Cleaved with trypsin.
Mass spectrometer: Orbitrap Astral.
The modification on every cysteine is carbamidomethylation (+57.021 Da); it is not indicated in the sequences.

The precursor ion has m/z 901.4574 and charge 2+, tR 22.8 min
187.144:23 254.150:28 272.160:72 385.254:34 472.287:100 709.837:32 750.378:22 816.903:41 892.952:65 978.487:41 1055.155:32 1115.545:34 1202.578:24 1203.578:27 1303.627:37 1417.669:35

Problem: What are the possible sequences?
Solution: GITINTSHVEYDSPIR
Conf.: confident

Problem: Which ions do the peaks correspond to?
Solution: 254.15 (b3-H2O), 272.16 (b3), 385.25 (y3), 472.29 (y4), 750.38 (y6), 978.49 (y8), 1115.55 (y9), 1202.58 (y10), 1203.58 (y10 iso1), 1303.63 (y11), 1417.67 (b13)

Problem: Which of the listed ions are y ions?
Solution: y3, y4, y6, y8, y9, y10 and y11.

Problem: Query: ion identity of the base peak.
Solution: At m/z 472.287 the ion is y4, which denotes the last 4 residues (SPIR), charge 1+.

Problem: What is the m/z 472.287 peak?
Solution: The annotation at m/z 472.287 is y4, which stands for the last 4 residues (SPIR), charge 1+.